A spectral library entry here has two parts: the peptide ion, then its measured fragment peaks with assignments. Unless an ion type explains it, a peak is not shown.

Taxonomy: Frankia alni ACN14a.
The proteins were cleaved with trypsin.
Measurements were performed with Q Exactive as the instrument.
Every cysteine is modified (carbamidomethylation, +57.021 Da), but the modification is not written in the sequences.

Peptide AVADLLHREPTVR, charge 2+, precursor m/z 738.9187
102.055	5	immonium E
110.072	8	immonium H
143.118	12	a2
171.113	12	b2
175.119	71	y1
357.178	9	b4
439.235	6	y7-NH3 2+
470.261	6	b5
472.288	47	y4
552.320	7	y9-NH3 2+
560.833	100	y9 2+
601.330	11	y5
609.835	5	y10-NH3 2+
618.342	6	y10 2+
645.352	5	y11-NH3 2+
720.402	5	b7
729.916	14	precursor-H2O 2+
730.408	54	precursor-NH3 2+
876.506	9	b8
877.467	18	y7-NH3
977.550	8	a9
1005.547	27	b9
1274.726	8	a12
1302.719	11	b12
How sure: confident

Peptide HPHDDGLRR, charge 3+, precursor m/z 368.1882
110.072	100	immonium H
112.087	6	immonium R-NH3
157.108	3	y1-H2O
158.093	2	y1-NH3
175.119	41	y1
235.119	31	b2
242.652	2	y4-NH3 2+
251.167	44	y4 2+
253.092	2	internal-HD
290.151	2	y7 3+
308.679	14	y5 2+
322.502	11	y8 3+
350.147	2	internal-PHD
354.168	7	b3-H2O
362.185	13	precursor-H2O 3+
366.194	5	y6 2+
426.212	8	y7-NH3 2+
434.723	20	y7 2+
465.171	2	internal-PHDD
469.198	2	b4-H2O
474.244	5	y8-H2O 2+
483.250	34	y8 2+
501.327	3	y4
584.224	2	b5-H2O
How sure: confident

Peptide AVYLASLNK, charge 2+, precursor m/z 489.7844
72.082	32	immonium V
84.081	4	immonium K-NH3
86.097	26	immonium L/I
129.103	14	y1-H2O
136.076	76	immonium Y
143.118	100	a2
147.113	6	y1
171.113	33	b2
243.145	2	y2-H2O
244.130	6	y2-NH3
254.150	5	internal-LAS-H2O
261.156	21	y2
272.159	3	internal-LAS
334.177	10	b3
348.191	5	internal-YLA
374.240	8	y3
435.224	4	internal-YLAS
461.272	15	y4
514.298	3	y5-H2O
532.309	41	y5
645.395	21	y6
808.458	24	y7
How sure: confident

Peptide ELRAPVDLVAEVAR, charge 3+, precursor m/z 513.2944
143.118	6	internal-VA-CO
158.093	6	y1-NH3
169.133	5	internal-PV-CO
171.113	7	internal-VA
173.093	4	internal-AE-CO
175.119	31	y1
185.165	6	internal-LV-CO
197.129	5	internal-PV
201.088	8	internal-AE
213.161	3	internal-LV
215.139	3	a2
229.133	7	y2-NH3
246.156	8	y2
300.155	5	internal-VAE
312.155	4	internal-PVD
328.198	3	y3-NH3
345.225	22	y3
382.207	4	b3-NH3
447.757	6	b8 2+
452.261	13	b4-H2O
470.273	5	b4
474.268	30	y4
545.304	100	y5
644.373	33	y6
648.382	4	y12 2+
666.392	5	b6
757.457	9	y7
763.411	10	b7-H2O
781.421	86	b7
872.484	6	y8
876.491	4	b8-H2O
894.505	38	b8
How sure: confident